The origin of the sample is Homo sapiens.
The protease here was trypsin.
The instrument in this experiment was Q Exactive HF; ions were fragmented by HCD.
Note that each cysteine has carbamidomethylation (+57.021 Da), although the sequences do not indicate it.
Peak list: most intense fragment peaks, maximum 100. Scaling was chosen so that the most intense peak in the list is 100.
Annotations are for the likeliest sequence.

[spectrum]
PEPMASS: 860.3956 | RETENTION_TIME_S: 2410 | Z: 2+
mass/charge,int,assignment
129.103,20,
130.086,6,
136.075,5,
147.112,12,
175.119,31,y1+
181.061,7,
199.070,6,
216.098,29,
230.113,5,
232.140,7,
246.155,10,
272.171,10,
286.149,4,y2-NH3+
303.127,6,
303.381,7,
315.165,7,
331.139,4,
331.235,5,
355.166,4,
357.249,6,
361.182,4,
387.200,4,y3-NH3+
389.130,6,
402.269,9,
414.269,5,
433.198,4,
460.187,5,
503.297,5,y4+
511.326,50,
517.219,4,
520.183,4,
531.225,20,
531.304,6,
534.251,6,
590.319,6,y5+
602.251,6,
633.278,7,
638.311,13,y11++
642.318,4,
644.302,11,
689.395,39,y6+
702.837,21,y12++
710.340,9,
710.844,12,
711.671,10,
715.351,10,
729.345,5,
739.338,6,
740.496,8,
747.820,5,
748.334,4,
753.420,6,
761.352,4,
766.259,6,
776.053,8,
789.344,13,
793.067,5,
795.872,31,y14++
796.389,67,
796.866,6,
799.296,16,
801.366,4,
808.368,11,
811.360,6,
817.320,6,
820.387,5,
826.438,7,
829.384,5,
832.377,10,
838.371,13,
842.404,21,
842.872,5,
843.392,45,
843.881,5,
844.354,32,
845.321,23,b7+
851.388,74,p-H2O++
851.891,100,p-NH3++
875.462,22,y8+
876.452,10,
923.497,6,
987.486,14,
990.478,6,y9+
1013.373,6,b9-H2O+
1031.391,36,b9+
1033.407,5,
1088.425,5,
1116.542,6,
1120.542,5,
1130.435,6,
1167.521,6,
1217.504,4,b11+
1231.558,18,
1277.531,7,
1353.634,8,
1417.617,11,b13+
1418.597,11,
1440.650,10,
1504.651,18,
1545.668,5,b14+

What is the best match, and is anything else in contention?
- EGEEREDADVSVTQR (99%)

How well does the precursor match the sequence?
Using the theoretical m/z of 860.3926, one obtains an error of +3.4 ppm.

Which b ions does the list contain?
b7, b9, b11, b13 and b14.